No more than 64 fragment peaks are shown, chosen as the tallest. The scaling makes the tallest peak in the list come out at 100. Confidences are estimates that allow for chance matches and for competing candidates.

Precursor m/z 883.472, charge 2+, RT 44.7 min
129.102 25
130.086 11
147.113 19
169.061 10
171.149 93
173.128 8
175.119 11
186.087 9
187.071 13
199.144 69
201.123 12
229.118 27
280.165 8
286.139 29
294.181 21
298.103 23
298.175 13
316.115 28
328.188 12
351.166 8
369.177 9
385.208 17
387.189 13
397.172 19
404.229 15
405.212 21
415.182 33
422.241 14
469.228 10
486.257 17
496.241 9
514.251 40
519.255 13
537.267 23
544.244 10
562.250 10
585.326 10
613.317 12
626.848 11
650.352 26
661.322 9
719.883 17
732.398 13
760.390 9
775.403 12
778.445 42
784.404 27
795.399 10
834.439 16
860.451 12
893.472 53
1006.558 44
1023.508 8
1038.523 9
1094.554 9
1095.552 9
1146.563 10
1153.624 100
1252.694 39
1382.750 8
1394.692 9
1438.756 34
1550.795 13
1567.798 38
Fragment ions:
  129.10 y_1-H2O
  130.09 y_1-NH3
  147.11 y_1
  169.06 int EG-H2O
  171.15 a_2
  187.07 int EG
  199.14 b_2
  201.12 int VE-CO
  229.12 int VE
  286.14 int VEG
  294.18 y_2
  298.10 int EGE-H2O
  316.12 int EGE
  328.19 b_3
  385.21 b_4
  404.23 y_3-H2O
  405.21 y_3-NH3
  415.18 int VEGE
  422.24 y_3
  486.26 a_5
  496.24 b_5-H2O
  514.25 b_5
  519.26 y_4-H2O
  537.27 y_4
  585.33 a_6
  613.32 b_6
  626.85 y_10^2+
  650.35 y_5
  719.88 y_12^2+
  760.39 b_7
  775.40 y_13-H2O^2+
  778.45 y_6
  784.40 y_13^2+
  893.47 y_7
  1006.56 y_8
  1153.62 y_9
  1252.69 y_10
  1438.76 y_12
  1567.80 y_13
Candidate peptides:
  VVEGEVFIDKLDQFK: 99%
Modified residues: none
Theoretical neutral mass: 1764.9298 Da
Intensity explained: 80%
Bonds covered: 13 of 14
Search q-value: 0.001
Order not fixed by the main ion series: none

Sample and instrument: The sample was digested using trypsin. These spectra were measured on Q Exactive.